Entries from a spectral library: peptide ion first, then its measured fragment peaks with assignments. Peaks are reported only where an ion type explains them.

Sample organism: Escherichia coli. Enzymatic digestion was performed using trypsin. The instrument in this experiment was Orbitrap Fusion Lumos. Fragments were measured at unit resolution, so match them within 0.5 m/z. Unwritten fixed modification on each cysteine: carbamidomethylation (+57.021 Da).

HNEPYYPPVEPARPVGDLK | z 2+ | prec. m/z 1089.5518
```text
m_z 235.12, int 0.347, ion b2-NH3
m_z 252.15, int 0.685, ion b2
m_z 260.00, int 0.097, ion y2
m_z 363.11, int 1.000, ion b3-H2O
m_z 381.15, int 0.311, ion b3
m_z 613.27, int 0.076, ion a5
m_z 628.24, int 0.184, ion y6
m_z 629.37, int 0.068, ion y6 iso1
m_z 824.30, int 0.096, ion b14++
m_z 837.41, int 0.089, ion y8-H2O
m_z 952.50, int 0.455, ion y9
m_z 1081.55, int 0.082, ion y10
m_z 1082.57, int 0.069, ion y10 iso1
m_z 1277.66, int 0.125, ion y12
m_z 1278.69, int 0.122, ion y12 iso1
m_z 1374.69, int 0.474, ion y13
m_z 1797.87, int 0.155, ion y16
```
Certainty: 99%

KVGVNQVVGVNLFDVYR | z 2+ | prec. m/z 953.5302
```text
m_z 175.09, int 0.714, ion y1
m_z 200.15, int 0.619, ion a2
m_z 211.16, int 0.322, ion b2-NH3
m_z 228.14, int 0.449, ion b2
m_z 338.22, int 0.296, ion y2
m_z 356.20, int 0.343, ion a4
m_z 384.22, int 0.313, ion b4
m_z 437.26, int 1.000, ion y3
m_z 438.23, int 0.330, ion y3 iso1
m_z 481.33, int 0.334, ion b5-NH3
m_z 498.16, int 0.282, ion b5
m_z 535.28, int 0.200, ion y4-NH3
m_z 552.23, int 0.189, ion y4
m_z 812.47, int 0.221, ion y6
m_z 926.42, int 0.223, ion y7
m_z 1082.48, int 0.503, ion y9
m_z 1181.60, int 0.596, ion y10
m_z 1182.58, int 0.402, ion y10 iso1
m_z 1391.67, int 0.189, ion y12-NH3
```
Certainty: 99%

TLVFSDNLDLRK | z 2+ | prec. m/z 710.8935
```text
m_z 129.08, int 0.393, ion y1-H2O
m_z 147.15, int 0.120, ion y1
m_z 187.10, int 1.000, ion a2
m_z 215.17, int 0.494, ion b2
m_z 297.13, int 0.108, ion b3-NH3
m_z 314.18, int 0.081, ion b3
m_z 398.19, int 0.070, ion y3-H2O
m_z 416.24, int 0.470, ion y3
m_z 960.49, int 0.131, ion y8
m_z 1107.59, int 0.194, ion y9
m_z 1108.49, int 0.103, ion y9 iso1
m_z 1206.56, int 0.062, ion y10
```
Certainty: 99%

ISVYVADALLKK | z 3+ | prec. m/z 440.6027
```text
m_z 136.09, int 1.000, ion immonium Y
m_z 147.13, int 0.374, ion y1
m_z 173.12, int 0.177, ion a2
m_z 183.06, int 0.107, ion b2-H2O
m_z 201.09, int 0.251, ion b2
m_z 258.11, int 0.165, ion y2-NH3
m_z 272.16, int 0.089, ion a3
m_z 275.24, int 0.244, ion y2
m_z 282.13, int 0.137, ion b3-H2O
m_z 300.13, int 0.144, ion b3
m_z 341.15, int 0.078, ion y9+++
m_z 388.18, int 0.164, ion y3
m_z 572.40, int 0.083, ion y5
m_z 687.36, int 0.090, ion y6
m_z 758.43, int 0.238, ion y7
m_z 759.37, int 0.138, ion y7 iso1
m_z 857.50, int 0.074, ion y8
m_z 1020.51, int 0.077, ion y9
```
Certainty: 99%

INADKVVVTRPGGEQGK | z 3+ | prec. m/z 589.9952
```text
m_z 147.17, int 1.000, ion y1
m_z 186.12, int 0.762, ion y2-H2O
m_z 200.10, int 0.438, ion a2
m_z 228.18, int 0.886, ion b2
m_z 414.20, int 0.583, ion b4
m_z 461.25, int 0.399, ion y4
m_z 525.31, int 0.385, ion b5-NH3
m_z 564.29, int 0.481, ion y11++
m_z 641.28, int 0.409, ion b6
m_z 672.24, int 0.478, ion y7
m_z 929.41, int 0.429, ion y9
m_z 1028.54, int 0.669, ion y10
m_z 1029.46, int 0.426, ion y10 iso1
m_z 1127.61, int 0.980, ion y11
m_z 1128.58, int 0.589, ion y11 iso1
m_z 1226.65, int 0.438, ion y12
```
Certainty: 99%